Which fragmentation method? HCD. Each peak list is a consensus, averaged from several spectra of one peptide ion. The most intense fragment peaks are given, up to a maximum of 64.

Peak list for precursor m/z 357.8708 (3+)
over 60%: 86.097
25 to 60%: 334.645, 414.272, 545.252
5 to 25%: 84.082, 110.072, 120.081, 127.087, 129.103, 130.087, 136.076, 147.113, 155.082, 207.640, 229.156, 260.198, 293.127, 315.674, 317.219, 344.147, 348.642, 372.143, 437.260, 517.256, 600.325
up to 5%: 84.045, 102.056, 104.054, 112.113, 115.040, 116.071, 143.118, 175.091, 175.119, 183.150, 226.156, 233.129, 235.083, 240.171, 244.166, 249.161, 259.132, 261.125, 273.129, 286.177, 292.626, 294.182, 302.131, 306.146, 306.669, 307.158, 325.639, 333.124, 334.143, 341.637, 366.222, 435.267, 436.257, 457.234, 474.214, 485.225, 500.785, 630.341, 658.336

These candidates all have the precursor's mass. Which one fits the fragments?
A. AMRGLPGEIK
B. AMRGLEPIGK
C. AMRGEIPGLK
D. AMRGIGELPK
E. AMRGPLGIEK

Answer: C, AMRGEIPGLK. A count of matched b and y ions gives 4 for A, 7 for B, 10 for C, 4 for D and 3 for E.

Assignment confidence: confident, 99%
Fragment annotation: {"84.045": "imm. E-H2O", "84.082": "imm. K-NH3", "86.097": "imm. L/I", "102.056": "imm. E", "104.054": "imm. M", "127.087": "int. PG-CO", "129.103": "y1-H2O", "130.087": "y1-NH3", "147.113": "y1", "155.082": "int. PG", "175.091": "a2", "207.640": "y4(2+)", "260.198": "y2", "273.129": "b5(2+)", "317.219": "y3", "414.272": "y4", "435.267": "y8(2+)", "474.214": "int. MRGE", "500.785": "y9(2+)", "517.256": "a5", "545.252": "b5", "630.341": "a6", "658.336": "b6"}